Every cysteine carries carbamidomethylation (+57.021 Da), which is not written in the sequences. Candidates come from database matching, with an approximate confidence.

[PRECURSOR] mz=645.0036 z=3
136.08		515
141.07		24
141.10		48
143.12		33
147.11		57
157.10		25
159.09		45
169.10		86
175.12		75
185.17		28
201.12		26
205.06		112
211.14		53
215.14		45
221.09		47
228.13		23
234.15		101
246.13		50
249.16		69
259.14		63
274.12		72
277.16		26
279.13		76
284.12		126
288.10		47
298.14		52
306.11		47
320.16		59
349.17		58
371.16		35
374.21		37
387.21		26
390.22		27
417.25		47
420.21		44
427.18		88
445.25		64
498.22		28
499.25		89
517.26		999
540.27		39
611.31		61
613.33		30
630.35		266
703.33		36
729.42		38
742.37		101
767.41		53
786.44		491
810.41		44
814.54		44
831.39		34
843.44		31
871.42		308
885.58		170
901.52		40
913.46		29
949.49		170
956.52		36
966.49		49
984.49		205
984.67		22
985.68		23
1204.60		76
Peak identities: Imm-Y = 136.08, a2 = 141.10, y1 = 147.11, internal-GV = 157.10, b2 = 169.10, internal-PL = 211.14, internal-YG = 221.09, y2 = 234.15, internal-LY-28 = 249.16, y5(2+) = 259.14, internal-LY = 277.16, internal-PAD = 284.12, internal-PAE = 298.14, internal-YGV = 320.16, y3 = 349.17, internal-PADS = 371.16, internal-PLY = 374.21, a4 = 417.25, y4 = 420.21, internal-PAEE = 427.18, b4 = 445.25, y5-18 = 499.25, y5 = 517.26, internal-PAEEL = 540.27, y6 = 630.35, internal-PAEELY = 703.33, y7 = 729.42, b7 = 742.37, y8 = 786.44, b8 = 871.42, y9 = 949.49, b9-18 = 966.49, b11 = 1204.60
ID: APLYPAEELYGVIPADSK
Probability: 0.99
Lower-ranked matches: none
Precursor mass error: +0.5 ppm
Backbone bonds with an ion: 13 of 17
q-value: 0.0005
Observed mass: 1931.989 Da

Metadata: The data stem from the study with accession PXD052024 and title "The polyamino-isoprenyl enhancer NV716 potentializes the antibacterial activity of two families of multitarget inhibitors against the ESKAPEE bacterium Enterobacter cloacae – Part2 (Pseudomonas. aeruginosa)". Sampled organism(s): Pseudomonas aeruginosa BWHPSA046. Lysate (1 mg/mL) incubated with CyC32yne 200 µM or DMSO overnight; click reaction with desthiobiotin-PEG3-azide; acetone precipitation; streptavidin enrichment; in-gel trypsin digestion; nanoLC-MS/MS on Q Exactive Plus (HCD). Experimental condition: strain: PAO1; material: total cell lysate; extract: streptavidin enrichment of desthiobiotin-clicked proteins. Proteolysis was carried out with trypsin. Measured on Q Exactive Plus. Multiply charged fragments may be listed at their singly charged m/z, since the data were charge-deconvoluted.